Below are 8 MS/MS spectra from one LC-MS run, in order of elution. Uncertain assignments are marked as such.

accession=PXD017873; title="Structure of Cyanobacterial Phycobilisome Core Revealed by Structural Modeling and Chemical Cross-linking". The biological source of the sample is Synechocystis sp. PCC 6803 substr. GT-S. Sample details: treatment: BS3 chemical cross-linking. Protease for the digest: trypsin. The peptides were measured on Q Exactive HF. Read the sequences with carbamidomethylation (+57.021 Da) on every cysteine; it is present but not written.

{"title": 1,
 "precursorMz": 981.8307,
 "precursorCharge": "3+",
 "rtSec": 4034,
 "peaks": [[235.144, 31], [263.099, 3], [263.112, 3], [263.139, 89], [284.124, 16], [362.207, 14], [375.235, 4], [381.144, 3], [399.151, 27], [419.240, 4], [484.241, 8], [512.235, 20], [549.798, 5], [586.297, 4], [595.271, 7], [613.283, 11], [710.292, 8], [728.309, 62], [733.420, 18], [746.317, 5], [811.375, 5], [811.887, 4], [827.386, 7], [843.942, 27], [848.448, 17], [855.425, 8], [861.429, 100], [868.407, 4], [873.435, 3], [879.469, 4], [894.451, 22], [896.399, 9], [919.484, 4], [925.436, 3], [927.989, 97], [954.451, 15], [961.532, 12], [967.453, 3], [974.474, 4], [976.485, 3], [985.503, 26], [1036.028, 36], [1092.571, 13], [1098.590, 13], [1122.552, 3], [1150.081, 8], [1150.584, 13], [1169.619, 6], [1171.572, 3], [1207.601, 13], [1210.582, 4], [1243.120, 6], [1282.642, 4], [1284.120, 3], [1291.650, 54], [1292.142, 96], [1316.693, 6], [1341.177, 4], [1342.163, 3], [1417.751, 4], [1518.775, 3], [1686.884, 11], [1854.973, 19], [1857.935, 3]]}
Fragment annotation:
ion	m/z
y3	375.24
y7	733.42
y8	848.45
y9	961.53
y10	1098.59
y10(2+)	549.80
y11	1169.62
y12	1316.69
y13	1417.75
y16	1686.88
y16(2+)	843.94
y17(2+)	879.47
y18	1854.97
y18(2+)	927.99
y19(2+)	985.50
y20(2+)	1036.03
y21(2+)	1092.57
y22(2+)	1150.08
y23(2+)	1207.60
y24(2+)	1243.12
y25(2+)	1291.65
y25(3+)	861.43
y26(2+)	1341.18
y26(3+)	894.45
b2	263.14
b3	362.21
b8	873.44
b9	974.47
y18-17(2+)	919.48
y25-18(2+)	1282.64
b8-18	855.43
a2	235.14
internal PAD	284.12
internal PADD	399.15
internal PADDL	512.24
internal PADDLT	613.28
y22(2+)+i	1150.58
y25(2+)+i	1292.14
Putative peptide: VYVPADDLTDPAPATTFAHLDGTTVLSR
Probability: 99%
Modified residues: none; Protein's organism: Synechocystis sp.; Peptide ends: one end was not made by the enzyme; Residues the ladder does not order: V1-Y2, P13-T15, G22-V25, L26-R28

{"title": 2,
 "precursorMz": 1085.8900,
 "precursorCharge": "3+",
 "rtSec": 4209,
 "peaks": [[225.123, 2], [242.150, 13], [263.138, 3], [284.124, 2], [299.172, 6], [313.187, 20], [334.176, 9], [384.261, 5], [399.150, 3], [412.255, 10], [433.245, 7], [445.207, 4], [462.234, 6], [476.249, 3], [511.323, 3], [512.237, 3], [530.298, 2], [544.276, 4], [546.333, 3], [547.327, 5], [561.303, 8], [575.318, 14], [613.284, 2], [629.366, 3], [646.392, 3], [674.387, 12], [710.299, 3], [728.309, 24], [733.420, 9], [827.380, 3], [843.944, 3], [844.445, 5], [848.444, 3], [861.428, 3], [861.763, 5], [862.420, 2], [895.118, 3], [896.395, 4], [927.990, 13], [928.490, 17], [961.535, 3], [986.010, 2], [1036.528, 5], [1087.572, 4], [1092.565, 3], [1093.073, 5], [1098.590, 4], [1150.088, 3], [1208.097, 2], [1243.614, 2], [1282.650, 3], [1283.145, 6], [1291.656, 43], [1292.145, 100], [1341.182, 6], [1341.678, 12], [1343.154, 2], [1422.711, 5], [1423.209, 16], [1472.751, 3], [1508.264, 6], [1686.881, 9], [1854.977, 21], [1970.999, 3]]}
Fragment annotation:
ion	m/z
y7	733.42
y8	848.44
y9	961.54
y10	1098.59
y16	1686.88
y16(2+)	843.94
y18	1854.98
y18(2+)	927.99
y21(2+)	1092.57
y22(2+)	1150.09
y27(2+)	1422.71
b2	242.15
b3	313.19
b4	412.26
b5	575.32
b6	674.39
b2-17	225.12
a4	384.26
a5	547.33
a6	646.39
internal PAD	284.12
internal QAV	299.17
internal AVY	334.18
internal PADD	399.15
internal AVYV	433.25
internal QAVY	462.23
internal PADDL	512.24
internal PADDLT	613.28
y16(2+)+i	844.45
y18(2+)+i	928.49
y21(2+)+i	1093.07
y27(2+)+i	1423.21
Putative peptide: IQAVYVPADDLTDPAPATTFAHLDGTTVLSR
Probability: 90%
Modified residues: none; Protein's organism: Synechocystis sp.; Peptide ends: one end was not made by the enzyme; Residues the ladder does not order: I1-Q2, P7-D9, L11-D13, P14-A15, P16-A21, G25-R31

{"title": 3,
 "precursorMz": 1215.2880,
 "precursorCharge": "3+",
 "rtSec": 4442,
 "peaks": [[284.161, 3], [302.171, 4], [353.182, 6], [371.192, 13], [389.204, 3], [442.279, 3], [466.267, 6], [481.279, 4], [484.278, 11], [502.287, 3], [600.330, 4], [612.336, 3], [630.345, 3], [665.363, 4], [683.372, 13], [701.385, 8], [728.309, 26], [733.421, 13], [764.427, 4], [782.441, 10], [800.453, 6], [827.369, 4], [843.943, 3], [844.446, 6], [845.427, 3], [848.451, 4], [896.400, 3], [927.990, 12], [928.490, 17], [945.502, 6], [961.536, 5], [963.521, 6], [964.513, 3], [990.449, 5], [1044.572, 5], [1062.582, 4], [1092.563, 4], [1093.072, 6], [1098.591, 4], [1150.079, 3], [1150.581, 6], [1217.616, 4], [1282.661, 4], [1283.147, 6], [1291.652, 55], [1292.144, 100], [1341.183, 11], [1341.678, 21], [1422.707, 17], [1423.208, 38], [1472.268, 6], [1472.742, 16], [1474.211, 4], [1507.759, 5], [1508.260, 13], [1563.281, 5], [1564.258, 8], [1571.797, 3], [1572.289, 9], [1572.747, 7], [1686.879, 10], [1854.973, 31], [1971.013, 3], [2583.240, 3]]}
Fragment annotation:
ion	m/z
y7	733.42
y8	848.45
y9	961.54
y10	1098.59
y16	1686.88
y16(2+)	843.94
y18	1854.97
y18(2+)	927.99
y21(2+)	1092.56
y22(2+)	1150.08
y25(2+)	1291.65
y26(2+)	1341.18
y27(2+)	1422.71
y29(2+)	1507.76
y30(2+)	1571.80
b3	302.17
b4	389.20
b5	502.29
b6	630.35
b7	701.39
b8	800.45
b9	963.52
b10	1062.58
y30-17(2+)	1563.28
b3-18	284.16
b4-18	371.19
b5-18	484.28
b6-18	612.34
b7-18	683.37
b8-18	782.44
b9-18	945.50
b10-18	1044.57
y16(2+)+i	844.45
y18(2+)+i	928.49
y21(2+)+i	1093.07
y22(2+)+i	1150.58
y25(2+)+i	1292.14
y26(2+)+i	1341.68
y27(2+)+i	1423.21
y29(2+)+i	1508.26
y30(2+)+i	1572.29
Putative peptide: SITSIQAVYVPADDLTDPAPATTFAHLDGTTVLSR
Probability: 90%
Modified residues: none; Protein's organism: Synechocystis sp.; Peptide ends: one end was not made by the enzyme; Residues the ladder does not order: S1-T3, P11-D13, L15-D17, P18-A19, P20-A25, G29-R35

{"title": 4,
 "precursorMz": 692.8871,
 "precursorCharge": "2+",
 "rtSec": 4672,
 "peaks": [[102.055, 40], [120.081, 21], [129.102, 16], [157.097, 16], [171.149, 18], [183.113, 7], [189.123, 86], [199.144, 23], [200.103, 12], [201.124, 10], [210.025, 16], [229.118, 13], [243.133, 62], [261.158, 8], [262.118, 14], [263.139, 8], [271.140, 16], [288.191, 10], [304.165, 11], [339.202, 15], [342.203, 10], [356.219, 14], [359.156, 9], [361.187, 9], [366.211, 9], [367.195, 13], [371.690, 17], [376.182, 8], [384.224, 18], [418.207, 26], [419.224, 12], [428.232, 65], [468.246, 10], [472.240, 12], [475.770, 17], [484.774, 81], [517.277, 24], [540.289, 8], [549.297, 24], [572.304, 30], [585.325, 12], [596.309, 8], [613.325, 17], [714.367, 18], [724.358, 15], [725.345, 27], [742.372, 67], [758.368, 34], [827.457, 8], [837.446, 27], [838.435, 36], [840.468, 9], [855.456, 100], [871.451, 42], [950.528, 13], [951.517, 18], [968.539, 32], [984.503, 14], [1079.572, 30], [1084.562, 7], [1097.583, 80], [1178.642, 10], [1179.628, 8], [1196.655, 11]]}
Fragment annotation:
ion	m/z
y2	189.12
y3	288.19
b2	200.10
b3	271.14
b4	384.22
b6	613.33
b7	742.37
b8	855.46
b9	968.54
b10	1097.58
b11	1196.66
b4-18	366.21
b4-17	367.20
b5-17	468.25
b6-17	596.31
b7-18	724.36
b7-17	725.35
b8-18	837.45
b8-17	838.44
b9-18	950.53
b9-17	951.52
b10-18	1079.57
b11-18	1178.64
b11-17	1179.63
a8	827.46
internal VV-28	171.15
internal VV	199.14
internal EV-28	201.12
internal EV	229.12
internal EL	243.13
internal LEV	342.20
internal ELL	356.22
internal TQE	359.16
internal ITQE	472.24
imm(E)	102.06
Putative peptide: QAAITQELLEVVA
Probability: 99%
Modified residues: none; Protein's organism: Synechocystis sp.; Peptide ends: one end was not made by the enzyme; Residues the ladder does not order: Q1-A2, T5-Q6, V12-A13

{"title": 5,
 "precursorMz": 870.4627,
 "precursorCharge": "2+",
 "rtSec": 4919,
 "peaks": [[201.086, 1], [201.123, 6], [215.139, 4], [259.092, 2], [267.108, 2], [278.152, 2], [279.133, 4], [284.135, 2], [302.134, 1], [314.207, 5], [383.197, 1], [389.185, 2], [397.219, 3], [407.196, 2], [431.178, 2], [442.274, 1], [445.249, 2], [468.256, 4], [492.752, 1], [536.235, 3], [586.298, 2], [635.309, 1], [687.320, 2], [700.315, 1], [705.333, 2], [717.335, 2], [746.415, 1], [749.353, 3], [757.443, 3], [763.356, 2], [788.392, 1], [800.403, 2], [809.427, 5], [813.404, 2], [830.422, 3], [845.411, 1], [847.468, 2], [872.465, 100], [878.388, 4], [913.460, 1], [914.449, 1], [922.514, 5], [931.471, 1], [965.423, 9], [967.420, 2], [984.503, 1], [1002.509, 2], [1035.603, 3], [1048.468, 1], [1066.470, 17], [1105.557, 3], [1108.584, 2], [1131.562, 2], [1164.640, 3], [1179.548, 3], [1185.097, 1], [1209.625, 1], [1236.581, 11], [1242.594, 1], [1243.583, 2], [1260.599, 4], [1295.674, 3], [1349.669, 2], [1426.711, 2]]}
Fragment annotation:
ion	m/z
y2	284.14
y3	397.22
y4	468.26
y7	809.43
y8	922.51
y9	1035.60
y10	1164.64
y11	1295.67
y12	1426.71
b2	201.12
b3	314.21
b4	445.25
b6	705.33
y2-17	267.11
b6-18	687.32
b7-18	800.40
Putative peptide: TVIMMELINNIAIQH
Probability: 99%
Modified residues: none; Protein's organism: Synechocystis sp.; Peptide ends: one end was not made by the enzyme; Residues the ladder does not order: T1-V2, N9-I11, Q14-H15

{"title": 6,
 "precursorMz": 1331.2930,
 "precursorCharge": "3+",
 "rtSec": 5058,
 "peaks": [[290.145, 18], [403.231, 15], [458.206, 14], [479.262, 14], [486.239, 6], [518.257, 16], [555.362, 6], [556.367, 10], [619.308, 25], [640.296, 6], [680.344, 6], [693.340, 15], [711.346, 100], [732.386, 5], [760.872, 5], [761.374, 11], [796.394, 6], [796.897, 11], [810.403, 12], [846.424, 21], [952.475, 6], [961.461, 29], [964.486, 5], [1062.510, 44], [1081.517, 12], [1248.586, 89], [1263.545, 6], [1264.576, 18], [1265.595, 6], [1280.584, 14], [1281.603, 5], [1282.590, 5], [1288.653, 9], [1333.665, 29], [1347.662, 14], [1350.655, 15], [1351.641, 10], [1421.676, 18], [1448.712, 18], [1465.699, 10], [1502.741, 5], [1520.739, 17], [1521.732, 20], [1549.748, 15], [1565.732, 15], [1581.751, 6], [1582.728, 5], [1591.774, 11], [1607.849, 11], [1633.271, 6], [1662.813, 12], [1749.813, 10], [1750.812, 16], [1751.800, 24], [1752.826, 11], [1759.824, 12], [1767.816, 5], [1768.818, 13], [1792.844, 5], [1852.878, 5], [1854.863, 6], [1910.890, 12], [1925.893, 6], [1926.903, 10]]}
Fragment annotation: nothing assigned
Putative peptide: no confident match

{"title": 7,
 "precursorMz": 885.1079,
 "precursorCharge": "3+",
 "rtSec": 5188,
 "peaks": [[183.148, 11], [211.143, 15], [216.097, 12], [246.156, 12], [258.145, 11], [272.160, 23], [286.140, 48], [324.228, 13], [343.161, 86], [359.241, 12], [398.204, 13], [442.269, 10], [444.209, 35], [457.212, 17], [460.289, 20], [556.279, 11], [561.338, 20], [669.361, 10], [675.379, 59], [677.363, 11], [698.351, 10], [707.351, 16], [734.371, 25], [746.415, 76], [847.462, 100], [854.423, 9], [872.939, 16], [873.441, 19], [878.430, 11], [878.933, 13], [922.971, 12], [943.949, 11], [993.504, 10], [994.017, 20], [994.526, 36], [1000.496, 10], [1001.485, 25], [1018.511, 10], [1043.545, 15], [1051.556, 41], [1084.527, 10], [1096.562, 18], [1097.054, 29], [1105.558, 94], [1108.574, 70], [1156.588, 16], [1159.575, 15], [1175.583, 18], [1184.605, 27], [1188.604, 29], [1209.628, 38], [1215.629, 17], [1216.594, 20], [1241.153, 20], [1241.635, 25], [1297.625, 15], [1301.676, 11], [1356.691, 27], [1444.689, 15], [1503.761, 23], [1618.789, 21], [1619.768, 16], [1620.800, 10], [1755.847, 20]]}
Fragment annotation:
ion	m/z
y2	246.16
y3	359.24
y4	460.29
y5	561.34
y6	675.38
y7	746.42
y8	847.46
y9	994.53
y10	1051.56
y11	1108.57
y12	1209.63
y13	1356.69
y14	1503.76
y15	1618.79
y16	1755.85
y16(2+)	878.43
y17(2+)	943.95
y18(2+)	1000.50
y20(2+)	1105.56
y22(2+)	1184.61
b2	286.14
b3	343.16
b4	444.21
b11	1297.63
b12	1444.69
y20-18(2+)	1096.56
y20-17(2+)	1097.05
y22-18(2+)	1175.58
a2	258.15
internal PI-28	183.15
internal PI	211.14
internal NT	216.10
internal IGT	272.16
internal PII	324.23
internal PIIMHD	707.35
y16(2+)+i	878.93
Putative peptide: [Carbamyl]-EIGTPIIMHDFFTGGFTANTTLAR
Probability: 90%
Modified residues: carbamylation on the N-terminus; Protein's organism: Synechocystis sp.; Residues the ladder does not order: E1-I2, P5-I6, A23-R24

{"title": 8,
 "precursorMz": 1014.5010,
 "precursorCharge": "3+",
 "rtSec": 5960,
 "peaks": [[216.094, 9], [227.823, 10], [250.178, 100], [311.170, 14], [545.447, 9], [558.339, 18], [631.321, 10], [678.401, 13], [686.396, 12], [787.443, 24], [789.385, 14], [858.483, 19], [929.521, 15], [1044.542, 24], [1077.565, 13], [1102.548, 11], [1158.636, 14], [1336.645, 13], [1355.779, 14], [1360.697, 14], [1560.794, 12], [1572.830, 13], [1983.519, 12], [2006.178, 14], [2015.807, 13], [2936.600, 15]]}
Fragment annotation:
ion	m/z
y5	558.34
y6	686.40
y7	787.44
y8	858.48
y9	929.52
y10	1044.54
b7	789.39
b10	1102.55
b12	1336.65
Putative peptide: ELAQFAELEAFSQFASDLDAATQAQLAR
Probability: 90%
Modified residues: none; Protein's organism: Synechocystis sp.; Peptide ends: one end was not made by the enzyme; Residues the ladder does not order: E1-E7, L8-A10, F11-S12, Q13-L18, A24-R28